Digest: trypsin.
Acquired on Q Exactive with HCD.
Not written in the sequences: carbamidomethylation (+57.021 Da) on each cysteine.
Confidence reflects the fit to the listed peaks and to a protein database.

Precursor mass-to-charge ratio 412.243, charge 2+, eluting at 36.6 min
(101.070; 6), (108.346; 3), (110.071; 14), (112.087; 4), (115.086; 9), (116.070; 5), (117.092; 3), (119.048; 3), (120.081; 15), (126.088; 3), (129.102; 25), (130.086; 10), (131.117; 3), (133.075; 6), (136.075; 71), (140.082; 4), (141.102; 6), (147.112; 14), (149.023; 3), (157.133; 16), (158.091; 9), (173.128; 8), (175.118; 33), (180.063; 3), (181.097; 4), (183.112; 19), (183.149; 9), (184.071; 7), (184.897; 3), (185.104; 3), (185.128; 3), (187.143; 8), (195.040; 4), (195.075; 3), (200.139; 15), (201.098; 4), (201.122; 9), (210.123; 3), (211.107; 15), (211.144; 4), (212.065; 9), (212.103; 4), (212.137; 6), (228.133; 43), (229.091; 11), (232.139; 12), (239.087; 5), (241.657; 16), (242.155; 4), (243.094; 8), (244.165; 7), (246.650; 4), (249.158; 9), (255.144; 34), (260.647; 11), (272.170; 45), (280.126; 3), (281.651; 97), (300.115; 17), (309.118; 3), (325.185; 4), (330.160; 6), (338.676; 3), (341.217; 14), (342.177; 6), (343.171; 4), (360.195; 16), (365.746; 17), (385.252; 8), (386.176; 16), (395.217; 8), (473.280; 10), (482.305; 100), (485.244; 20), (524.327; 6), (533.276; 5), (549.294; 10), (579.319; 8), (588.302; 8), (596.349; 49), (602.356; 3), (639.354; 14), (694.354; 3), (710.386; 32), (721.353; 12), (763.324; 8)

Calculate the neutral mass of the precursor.
The calculation (m/z − 1.00728) × 2 returns 822.471 Da.

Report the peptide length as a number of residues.
Number of residues: 7.

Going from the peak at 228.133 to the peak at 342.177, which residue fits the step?
The spacing of 114.044 matches asparagine (N), whose residue mass is 114.043.

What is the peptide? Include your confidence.
INNPIPR
Conf.: 99%

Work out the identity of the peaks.
y1	175.12
y2	272.17
y3	385.25
y4	482.31
y4++	241.66
y5	596.35
y6	710.39
b2	228.13
b3	342.18
y1-NH3	158.09
y2-NH3	255.14
y5-NH3	579.32
b2-H2O	210.12
b2-NH3	211.11
a2	200.14
int. NPI	325.19
immonium R-NH3	112.09

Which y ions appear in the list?
y1, y2, y3, y4, y5 and y6.

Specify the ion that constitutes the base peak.
m/z 482.305 is y4: the last 4 residues (PIPR), charge 1+.

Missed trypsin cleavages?
No, none.

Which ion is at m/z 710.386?
m/z 710.386 corresponds to y6, i.e. the last 6 residues (NNPIPR), charge 1+.